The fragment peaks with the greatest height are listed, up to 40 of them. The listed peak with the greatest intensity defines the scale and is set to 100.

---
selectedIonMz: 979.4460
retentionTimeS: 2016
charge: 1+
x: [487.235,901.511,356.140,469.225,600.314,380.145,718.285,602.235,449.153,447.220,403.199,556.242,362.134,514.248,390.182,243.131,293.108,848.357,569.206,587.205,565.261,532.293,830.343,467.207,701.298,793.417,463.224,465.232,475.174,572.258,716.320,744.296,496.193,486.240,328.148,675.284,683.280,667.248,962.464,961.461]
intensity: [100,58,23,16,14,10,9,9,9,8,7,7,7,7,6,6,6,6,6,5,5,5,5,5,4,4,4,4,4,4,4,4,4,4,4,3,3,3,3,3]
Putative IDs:
1. YESLPEEL (0.99)
Mods: none; Chemical formula: C44H66N8O17; Precursor error: -16.2 ppm; Bonds covered: 5 of 7; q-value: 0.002; Protein's organism: Homo sapiens; Neutral mass: 978.439 Da; Order not shown by the fragments: Y1-E2
Fragment ions:
243.131,y2-18
293.108,b2
356.140,int(PEE)
380.145,b3
390.182,y3
469.225,y4-18
487.235,y4
572.258,b5-18
600.314,y5
701.298,b6-18
830.343,b7-18
848.357,b7

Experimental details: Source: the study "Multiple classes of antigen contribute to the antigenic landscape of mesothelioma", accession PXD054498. The biological material was derived from Homo sapiens. Sample conditions: material: pleural effusion cells; clinical group: epithelioid malignant pleural mesothelioma; extract: HLA class I peptides (W6/32 immunoprecipitation). Data were acquired on peptides that had not been treated with a protease. What were the spectra measured on? Bruker Daltonics timsTOF series.